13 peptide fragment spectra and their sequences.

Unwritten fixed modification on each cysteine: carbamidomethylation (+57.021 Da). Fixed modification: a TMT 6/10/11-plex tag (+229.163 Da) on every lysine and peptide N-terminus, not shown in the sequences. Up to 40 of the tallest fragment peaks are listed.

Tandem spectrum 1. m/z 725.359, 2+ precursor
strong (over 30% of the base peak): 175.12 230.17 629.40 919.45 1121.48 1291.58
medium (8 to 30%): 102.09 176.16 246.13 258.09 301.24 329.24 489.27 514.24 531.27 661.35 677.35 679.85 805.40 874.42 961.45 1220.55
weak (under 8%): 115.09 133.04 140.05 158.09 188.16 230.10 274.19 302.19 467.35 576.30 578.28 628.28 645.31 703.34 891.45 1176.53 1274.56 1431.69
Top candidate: VCSTQNPCVR, secure, 99%
Modified residues: only the fixed ones; Bond coverage: 8 of 9
Labelled peaks: {"C(cam) immonium": 133.04, "y1-NH3": 158.09, "y1": 175.12, "internal PC-CO": 230.10, "whole tag": 230.17, "internal PC": 258.09, "y2": 274.19, "a1": 301.24, "b1": 329.24, "b2": 489.27, "y4-NH3": 514.24, "y4": 531.27, "b3": 576.30, "y5-NH3": 628.28, "y5": 645.31, "b4": 677.35, "b5": 805.40, "y7": 874.42, "a6": 891.45, "b6": 919.45, "y8": 961.45, "y9": 1121.48, "b8": 1176.53}

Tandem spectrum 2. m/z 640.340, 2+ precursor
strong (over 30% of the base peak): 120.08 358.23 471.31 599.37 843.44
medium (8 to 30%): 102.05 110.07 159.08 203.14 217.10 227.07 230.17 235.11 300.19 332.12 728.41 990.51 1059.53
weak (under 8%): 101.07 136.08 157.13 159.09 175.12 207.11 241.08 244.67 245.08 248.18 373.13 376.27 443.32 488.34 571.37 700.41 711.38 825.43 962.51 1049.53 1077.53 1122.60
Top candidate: QLQEDFSAL, secure, 99%
Modified residues: only the fixed ones; Bond coverage: 7 of 8
Labelled peaks: {"Q immonium": 101.07, "E immonium": 102.05, "F immonium": 120.08, "internal SA": 159.08, "y2": 203.14, "internal FS-CO": 207.11, "internal FS-H2O": 217.10, "internal ED-H2O": 227.07, "whole tag": 230.17, "internal FS": 235.11, "internal ED": 245.08, "b1": 358.23, "internal QED": 373.13, "a2": 443.32, "b2": 471.31, "a3": 571.37, "b3": 599.37, "a4": 700.41, "b4-NH3": 711.38, "b4": 728.41, "b5-H2O": 825.43, "b5": 843.44, "a6": 962.51, "b6": 990.51, "a7": 1049.53, "b7-H2O": 1059.53, "b7": 1077.53}

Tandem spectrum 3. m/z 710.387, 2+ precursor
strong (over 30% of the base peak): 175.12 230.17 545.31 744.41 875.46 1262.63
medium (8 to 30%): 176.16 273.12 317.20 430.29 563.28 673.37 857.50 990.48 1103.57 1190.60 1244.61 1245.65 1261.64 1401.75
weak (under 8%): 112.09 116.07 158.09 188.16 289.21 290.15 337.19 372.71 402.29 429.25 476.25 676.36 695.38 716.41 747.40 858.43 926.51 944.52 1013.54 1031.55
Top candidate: SIDQAISSVDR, secure, 99%
Modified residues: only the fixed ones; Bond coverage: 10 of 10
Labelled peaks: {"R-NH3 immonium": 112.09, "y1-NH3": 158.09, "y1": 175.12, "whole tag": 230.17, "y2-NH3": 273.12, "a1": 289.21, "y2": 290.15, "b1": 317.20, "a2": 402.29, "b2": 430.29, "y4": 476.25, "b3": 545.31, "y5": 563.28, "b4": 673.37, "y6": 676.36, "a5": 716.41, "b5": 744.41, "y7": 747.40, "b6": 857.50, "y8-NH3": 858.43, "y8": 875.46, "b7-H2O": 926.51, "b7": 944.52, "y9": 990.48, "b8-H2O": 1013.54, "b8": 1031.55, "y10": 1103.57, "b10": 1245.65}

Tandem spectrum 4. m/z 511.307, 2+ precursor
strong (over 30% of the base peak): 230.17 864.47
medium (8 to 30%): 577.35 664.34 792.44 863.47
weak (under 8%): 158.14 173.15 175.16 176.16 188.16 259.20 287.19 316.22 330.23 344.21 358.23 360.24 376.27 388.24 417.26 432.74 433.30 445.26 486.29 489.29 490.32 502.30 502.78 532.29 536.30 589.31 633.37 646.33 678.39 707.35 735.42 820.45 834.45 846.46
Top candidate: GGTSGGK, secure, 99%
Modified residues: only the fixed ones; Bond coverage: 6 of 6
Labelled peaks: {"whole tag": 230.17, "a1": 259.20, "b1": 287.19, "a2": 316.22, "b2": 344.21, "y1": 376.27, "a3": 417.26, "y2": 433.30, "b3": 445.26, "y3": 490.32, "precursor-H2O^2": 502.30, "b4": 532.29, "y4": 577.35, "b5": 589.31, "b6": 646.33, "y5": 678.39, "y6": 735.42}

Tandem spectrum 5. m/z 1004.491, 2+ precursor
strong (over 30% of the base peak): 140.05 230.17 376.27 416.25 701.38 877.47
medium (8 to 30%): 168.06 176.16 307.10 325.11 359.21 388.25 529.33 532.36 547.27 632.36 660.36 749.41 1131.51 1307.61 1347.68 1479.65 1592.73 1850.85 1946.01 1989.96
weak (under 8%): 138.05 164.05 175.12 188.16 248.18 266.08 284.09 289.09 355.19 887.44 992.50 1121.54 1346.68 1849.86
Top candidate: WIGDGEEDGAGCGVK, secure, 99%
Modified residues: only the fixed ones; Bond coverage: 9 of 14
Labelled peaks: {"whole tag": 230.17, "internal AGC": 289.09, "y1": 376.27, "a1": 388.25, "b1": 416.25, "b2": 529.33, "y3": 532.36, "b4": 701.38, "y5": 749.41, "y7": 877.47, "b6": 887.44, "y8": 992.50, "y9": 1121.54, "b8": 1131.51, "y11": 1307.61, "y13": 1479.65, "y14": 1592.73}

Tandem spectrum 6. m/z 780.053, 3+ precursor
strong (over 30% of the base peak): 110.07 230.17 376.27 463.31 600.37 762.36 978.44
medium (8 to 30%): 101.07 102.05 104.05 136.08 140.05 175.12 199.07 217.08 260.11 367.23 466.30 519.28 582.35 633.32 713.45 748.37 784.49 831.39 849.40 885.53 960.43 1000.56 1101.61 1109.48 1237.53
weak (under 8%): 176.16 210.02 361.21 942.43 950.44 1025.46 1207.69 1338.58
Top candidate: MSANESEMQTDTALHSK, secure, 99%
Modified residues: only the fixed ones; Bond coverage: 15 of 16
Labelled peaks: {"Q immonium": 101.07, "E immonium": 102.05, "M immonium": 104.05, "H immonium": 110.07, "internal ES-H2O": 199.07, "internal ES": 217.08, "whole tag": 230.17, "internal MQ": 260.11, "b1": 361.21, "y1": 376.27, "y2": 463.31, "b3": 519.28, "y3-H2O": 582.35, "y3": 600.37, "b4": 633.32, "y4": 713.45, "b5": 762.36, "y5": 784.49, "b6-H2O": 831.39, "b6": 849.40, "y6": 885.53, "a7": 950.44, "b7-H2O": 960.43, "b7": 978.44, "y7": 1000.56, "y8": 1101.61, "b8": 1109.48, "b9": 1237.53, "b10": 1338.58}

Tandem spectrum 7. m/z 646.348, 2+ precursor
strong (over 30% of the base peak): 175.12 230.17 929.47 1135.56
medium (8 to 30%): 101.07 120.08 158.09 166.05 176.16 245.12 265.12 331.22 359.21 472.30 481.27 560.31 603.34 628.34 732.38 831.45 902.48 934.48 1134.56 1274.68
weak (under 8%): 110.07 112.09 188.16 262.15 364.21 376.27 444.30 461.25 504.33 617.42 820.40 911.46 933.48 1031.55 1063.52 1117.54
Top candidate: EIMEVAQSR, secure, 99%
Modified residues: only the fixed ones; Bond coverage: 8 of 8
Labelled peaks: {"Q immonium": 101.07, "R-NH3 immonium": 112.09, "y1-NH3": 158.09, "y1": 175.12, "whole tag": 230.17, "y2-NH3": 245.12, "y2": 262.15, "a1": 331.22, "b1": 359.21, "a2": 444.30, "y4": 461.25, "b2": 472.30, "y5": 560.31, "b3": 603.34, "b4": 732.38, "y7": 820.40, "b5": 831.45, "b6": 902.48, "y8": 933.48}

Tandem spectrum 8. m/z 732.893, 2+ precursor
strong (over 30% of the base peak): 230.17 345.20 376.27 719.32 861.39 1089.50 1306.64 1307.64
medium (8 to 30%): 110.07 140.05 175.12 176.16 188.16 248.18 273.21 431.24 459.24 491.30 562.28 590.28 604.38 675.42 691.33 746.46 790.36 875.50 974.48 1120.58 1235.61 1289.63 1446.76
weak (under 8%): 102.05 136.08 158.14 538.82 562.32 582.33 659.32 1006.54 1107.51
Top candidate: DNMEAALDK, secure, 99%
Modified residues: only the fixed ones; Bond coverage: 8 of 8
Labelled peaks: {"E immonium": 102.05, "whole tag": 230.17, "b1": 345.20, "y1": 376.27, "a2": 431.24, "b2": 459.24, "y2": 491.30, "a3": 562.28, "b3": 590.28, "y3": 604.38, "y4": 675.42, "a4": 691.33, "b4": 719.32, "y5": 746.46, "b5": 790.36, "b6": 861.39, "y6": 875.50, "b7": 974.48, "y7": 1006.54, "b8": 1089.50, "y8": 1120.58}

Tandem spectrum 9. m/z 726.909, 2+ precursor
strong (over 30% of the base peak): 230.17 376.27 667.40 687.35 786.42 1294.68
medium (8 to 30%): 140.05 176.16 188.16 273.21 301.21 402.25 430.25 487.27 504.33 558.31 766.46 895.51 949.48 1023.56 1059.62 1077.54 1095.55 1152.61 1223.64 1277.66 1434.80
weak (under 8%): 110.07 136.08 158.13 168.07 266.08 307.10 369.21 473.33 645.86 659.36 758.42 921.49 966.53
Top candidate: AEGAEVYQK, secure, 99%
Modified residues: only the fixed ones; Bond coverage: 8 of 8
Labelled peaks: {"Y immonium": 136.08, "whole tag": 230.17, "a1": 273.21, "b1": 301.21, "y1": 376.27, "a2": 402.25, "b2": 430.25, "b3": 487.27, "y2": 504.33, "b4": 558.31, "a5": 659.36, "y3": 667.40, "b5": 687.35, "a6": 758.42, "y4": 766.46, "b6": 786.42, "y5": 895.51, "a7": 921.49, "b7": 949.48, "y7": 1023.56, "b8": 1077.54, "y8": 1152.61}

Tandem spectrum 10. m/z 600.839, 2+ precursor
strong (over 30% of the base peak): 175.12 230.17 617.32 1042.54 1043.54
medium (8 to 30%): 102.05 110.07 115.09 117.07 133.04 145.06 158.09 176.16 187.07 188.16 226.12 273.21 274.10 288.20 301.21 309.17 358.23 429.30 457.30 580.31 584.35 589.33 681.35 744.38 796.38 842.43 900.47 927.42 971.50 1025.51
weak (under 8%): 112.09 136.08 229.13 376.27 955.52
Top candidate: AGVCPQLAR, secure, 99%
Modified residues: only the fixed ones; Bond coverage: 7 of 8
Labelled peaks: {"R-NH3 immonium": 112.09, "C(cam) immonium": 133.04, "y1-NH3": 158.09, "y1": 175.12, "y2-NH3": 229.13, "whole tag": 230.17, "a1": 273.21, "b1": 301.21, "b2": 358.23, "a3": 429.30, "b3": 457.30, "y5": 584.35, "a4": 589.33, "b4": 617.32, "y6": 744.38, "b6": 842.43, "y8": 900.47, "b7": 955.52}

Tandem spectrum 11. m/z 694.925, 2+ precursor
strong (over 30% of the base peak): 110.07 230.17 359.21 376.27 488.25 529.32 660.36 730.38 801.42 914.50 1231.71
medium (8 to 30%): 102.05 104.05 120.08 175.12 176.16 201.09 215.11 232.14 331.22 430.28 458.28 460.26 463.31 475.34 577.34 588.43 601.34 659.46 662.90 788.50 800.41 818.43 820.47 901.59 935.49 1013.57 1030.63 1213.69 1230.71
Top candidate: EELEALVK, secure, 99%
Modified residues: only the fixed ones; Bond coverage: 7 of 7
Labelled peaks: {"E immonium": 102.05, "internal EA": 201.09, "whole tag": 230.17, "a1": 331.22, "b1": 359.21, "y1": 376.27, "a2": 460.26, "y2": 475.34, "b2": 488.25, "y3": 588.43, "b3": 601.34, "y4": 659.46, "b4": 730.38, "y5": 788.50, "b5": 801.42, "y6": 901.59, "b6": 914.50, "b7": 1013.57, "y7": 1030.63}

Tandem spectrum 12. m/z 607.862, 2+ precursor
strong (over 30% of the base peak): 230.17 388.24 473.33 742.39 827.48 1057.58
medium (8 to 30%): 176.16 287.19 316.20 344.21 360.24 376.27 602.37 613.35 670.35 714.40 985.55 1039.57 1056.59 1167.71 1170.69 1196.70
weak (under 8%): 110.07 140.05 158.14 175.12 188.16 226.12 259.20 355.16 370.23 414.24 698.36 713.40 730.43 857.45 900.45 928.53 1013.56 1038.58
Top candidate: GTPQEPK, secure, 99%
Modified residues: only the fixed ones; Bond coverage: 6 of 6
Labelled peaks: {"internal PQ": 226.12, "whole tag": 230.17, "a1": 259.20, "b1": 287.19, "internal PQE": 355.16, "a2": 360.24, "b2-H2O": 370.23, "y1": 376.27, "b2": 388.24, "y5^2": 414.24, "y2": 473.33, "y3": 602.37, "b4": 613.35, "y4-NH3": 713.40, "a5": 714.40, "y4": 730.43, "b5": 742.39, "y5": 827.48, "y6": 928.53}

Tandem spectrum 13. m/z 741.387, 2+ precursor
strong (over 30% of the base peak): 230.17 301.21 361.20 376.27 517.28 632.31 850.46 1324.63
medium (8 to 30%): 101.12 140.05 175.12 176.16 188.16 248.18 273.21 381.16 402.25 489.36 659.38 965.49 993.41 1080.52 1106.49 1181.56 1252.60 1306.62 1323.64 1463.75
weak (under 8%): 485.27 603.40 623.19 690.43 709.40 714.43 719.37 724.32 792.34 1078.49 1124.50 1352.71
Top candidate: ATDDCSNLK, secure, 99%
Modified residues: only the fixed ones; Bond coverage: 8 of 8
Labelled peaks: {"whole tag": 230.17, "a1": 273.21, "b1": 301.21, "y1": 376.27, "b2": 402.25, "y2": 489.36, "b3": 517.28, "y3": 603.40, "b4": 632.31, "y4": 690.43, "b5": 792.34, "y5": 850.46, "y6": 965.49, "b7": 993.41, "a8": 1078.49, "y7": 1080.52, "b8": 1106.49, "y8": 1181.56}

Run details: Organism of origin: Nematostella vectensis. Digestion enzyme: trypsin. Recorded on Q Exactive.